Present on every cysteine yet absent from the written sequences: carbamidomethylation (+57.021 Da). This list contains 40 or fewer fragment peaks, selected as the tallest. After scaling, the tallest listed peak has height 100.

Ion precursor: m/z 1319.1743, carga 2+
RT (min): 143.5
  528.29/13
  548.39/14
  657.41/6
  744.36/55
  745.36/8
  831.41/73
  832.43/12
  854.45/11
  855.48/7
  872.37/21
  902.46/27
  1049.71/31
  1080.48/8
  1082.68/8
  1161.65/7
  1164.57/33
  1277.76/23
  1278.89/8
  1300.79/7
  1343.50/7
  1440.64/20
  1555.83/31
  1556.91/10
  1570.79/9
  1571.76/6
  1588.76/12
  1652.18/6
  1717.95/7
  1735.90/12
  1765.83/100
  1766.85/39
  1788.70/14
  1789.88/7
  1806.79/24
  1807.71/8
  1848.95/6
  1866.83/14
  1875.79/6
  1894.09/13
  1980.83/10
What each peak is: y6 (548.39); y8 +PV (744.36); y9 +S (831.41); y10 +A (902.46); y11 +F (1049.71); y12 +D (1164.57); y13 +L (1277.76); y14 +Y (1440.64); y15 +D (1555.83); y17 +PI (1765.83); y18 +T (1866.83); y19 +N (1980.83); y22 2+ +LVE (1161.65); b5 (528.29); b6 +E (657.41); b8 +NT (872.37); b10 +PI (1082.68); b14 (1588.76); b15 +F (1735.90); b16 +A (1806.79); b17 +S (1894.09); y18-H2O (1848.95); b8-H2O (854.45); b12-NH3 (1343.50); b14-H2O (1570.79); b15-H2O (1717.95); b16-H2O (1788.70); b17-H2O (1875.79); y8 iso1 (745.36); y9 iso1 (832.43); y13 iso1 (1278.89); y15 iso1 (1556.91); y17 iso1 (1766.85); b16 iso1 (1807.71)
Sequence: DTVLVENTPIDYLDFASPVSGLGSK (very strong)
Elemental formula: C118H185N27O41
Monoisotopic mass: 2636.3221 Da
Precursor mass error: +4.5 ppm
Bonds covered: 14 of 24
Species: Escherichia coli
Neutral mass: 2636.334 Da

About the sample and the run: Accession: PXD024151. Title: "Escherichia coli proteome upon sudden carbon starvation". Taxon: Escherichia coli. Sample conditions: material: cells. The peptides result from digestion with trypsin. Measured on LTQ Orbitrap Elite (CID). Expect fragment mass errors of up to 0.5 m/z.